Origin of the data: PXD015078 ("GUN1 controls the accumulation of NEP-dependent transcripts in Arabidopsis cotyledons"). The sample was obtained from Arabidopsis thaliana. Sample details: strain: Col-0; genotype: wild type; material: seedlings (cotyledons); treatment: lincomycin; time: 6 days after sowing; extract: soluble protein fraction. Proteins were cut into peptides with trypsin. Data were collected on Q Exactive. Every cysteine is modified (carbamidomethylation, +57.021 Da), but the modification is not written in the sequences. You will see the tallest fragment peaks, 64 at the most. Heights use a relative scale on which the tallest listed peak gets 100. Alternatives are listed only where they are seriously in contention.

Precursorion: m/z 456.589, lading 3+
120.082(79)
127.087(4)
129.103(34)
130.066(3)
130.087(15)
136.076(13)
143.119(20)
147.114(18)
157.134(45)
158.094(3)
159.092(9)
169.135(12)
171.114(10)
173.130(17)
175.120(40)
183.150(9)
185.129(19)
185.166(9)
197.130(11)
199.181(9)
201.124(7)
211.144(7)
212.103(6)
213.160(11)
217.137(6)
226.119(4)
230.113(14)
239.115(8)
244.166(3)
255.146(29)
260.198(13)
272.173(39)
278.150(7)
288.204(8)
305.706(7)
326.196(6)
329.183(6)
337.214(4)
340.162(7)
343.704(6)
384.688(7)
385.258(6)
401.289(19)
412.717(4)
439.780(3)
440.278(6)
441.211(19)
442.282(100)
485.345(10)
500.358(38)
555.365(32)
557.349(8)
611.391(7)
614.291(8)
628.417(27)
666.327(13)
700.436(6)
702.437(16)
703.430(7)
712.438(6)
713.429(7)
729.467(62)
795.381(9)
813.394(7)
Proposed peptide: TTHTPQFLGLPR (almost certain)
Mods: none | Molecular formula: C62H98N18O17 | Calculated mass: 1366.7357 Da | Explained intensity: 46% | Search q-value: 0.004 | Protein match: Subtilisin-like protease SBT2.1 (SBT2.1, Q9SA75) | Position in protein: 139-150 | Organism: Arabidopsis thaliana | Measured neutral mass: 1366.745 Da | Termini: one end was not made by the enzyme | Residues whose order the peaks leave open: T1-H3, P5-Q6
Annotation: y1 = 175.12, y2 = 272.17, y3 = 385.26, y4 = 442.28, y5 = 555.37, y6 = 702.44, b3 = 340.16, b4 = 441.21, b6 = 666.33, b7 = 813.39, y1-17 = 158.09, y2-17 = 255.15, b4-18^2 = 212.10, b7-18 = 795.38, internal LG-28 = 143.12, internal LG = 171.11, internal LP-28 = 183.15, internal LP = 211.14, internal PQ = 226.12, internal TH = 239.12, Imm-F = 120.08